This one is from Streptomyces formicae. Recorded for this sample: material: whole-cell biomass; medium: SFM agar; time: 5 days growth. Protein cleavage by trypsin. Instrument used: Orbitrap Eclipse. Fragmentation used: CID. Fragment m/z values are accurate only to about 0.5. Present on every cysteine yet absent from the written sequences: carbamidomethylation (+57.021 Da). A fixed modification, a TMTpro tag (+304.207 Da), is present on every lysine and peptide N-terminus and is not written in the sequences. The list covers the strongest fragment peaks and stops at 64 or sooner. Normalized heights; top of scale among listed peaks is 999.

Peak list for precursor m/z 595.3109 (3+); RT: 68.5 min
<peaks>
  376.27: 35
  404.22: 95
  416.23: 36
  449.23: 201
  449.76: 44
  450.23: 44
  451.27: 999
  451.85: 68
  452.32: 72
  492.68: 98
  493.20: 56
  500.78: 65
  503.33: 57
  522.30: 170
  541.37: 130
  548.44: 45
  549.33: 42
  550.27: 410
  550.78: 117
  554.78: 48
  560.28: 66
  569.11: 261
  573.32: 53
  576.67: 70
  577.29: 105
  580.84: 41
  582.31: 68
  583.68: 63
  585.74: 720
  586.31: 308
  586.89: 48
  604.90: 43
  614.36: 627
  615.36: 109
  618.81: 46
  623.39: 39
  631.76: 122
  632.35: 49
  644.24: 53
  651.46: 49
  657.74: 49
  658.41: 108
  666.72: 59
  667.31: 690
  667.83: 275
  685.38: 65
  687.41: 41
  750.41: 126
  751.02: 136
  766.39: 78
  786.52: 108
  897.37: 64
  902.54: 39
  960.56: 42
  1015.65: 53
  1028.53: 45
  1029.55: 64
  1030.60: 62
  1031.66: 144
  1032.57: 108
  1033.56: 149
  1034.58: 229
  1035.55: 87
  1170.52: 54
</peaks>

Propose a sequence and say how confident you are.
AFQDMSDAYK (confidence 99%)

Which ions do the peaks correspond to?
y1 451.27; b8 2+ 585.74; b9 2+ 667.31; y2 614.36; b7 2+ 550.27; b5 2+ 449.23; b7-H2O 2+ 541.37; y8 2+ 631.76; y2 M+1 615.36; b9-H2O 2+ 658.41; b6 2+ 492.68; b4 766.39; y3 685.38; b5 897.37; b8 1170.52; b3 651.46; a3 623.39; b1 376.27

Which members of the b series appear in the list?
b1, b3, b4, b5, b6, b7, b8 and b9.